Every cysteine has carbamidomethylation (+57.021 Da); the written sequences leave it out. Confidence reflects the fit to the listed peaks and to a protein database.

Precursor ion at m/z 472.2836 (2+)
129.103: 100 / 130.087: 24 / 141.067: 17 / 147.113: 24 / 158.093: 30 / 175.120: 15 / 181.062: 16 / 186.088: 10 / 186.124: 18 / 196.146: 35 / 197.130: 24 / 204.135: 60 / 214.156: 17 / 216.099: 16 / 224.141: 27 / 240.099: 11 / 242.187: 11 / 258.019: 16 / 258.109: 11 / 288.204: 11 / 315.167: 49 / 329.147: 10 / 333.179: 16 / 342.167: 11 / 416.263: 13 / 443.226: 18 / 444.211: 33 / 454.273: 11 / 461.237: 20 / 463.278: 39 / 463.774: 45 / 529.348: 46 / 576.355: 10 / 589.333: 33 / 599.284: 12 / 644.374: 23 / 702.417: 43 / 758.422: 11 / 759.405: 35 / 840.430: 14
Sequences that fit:
- QLLKQEGK [99%]
Modified residues: none | Chemical formula: C41H74N12O13 | Calculated mass: 942.5498 Da | From protein: Tyrosine-protein kinase BTK (BTK, Q06187) | Position in protein: 293-300 | Protein's organism: Homo sapiens
Matched peaks: y1-H2O = 129.103; y1-NH3 = 130.087; y1 = 147.113; y2-H2O = 186.124; y2 = 204.135; a2 = 214.156; b2-H2O = 224.141; int(QE-H2O) = 240.099; int(LK) = 242.187; int(QE) = 258.109; y3-H2O = 315.167; y3 = 333.179; y4-H2O = 443.226; y4-NH3 = 444.211; y4 = 461.237; precursor-H2O++ = 463.278; precursor-NH3++ = 463.774; y5 = 589.333; y6 = 702.417

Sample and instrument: In terms of species, the sample is from Homo sapiens. Fragmentation technique: HCD.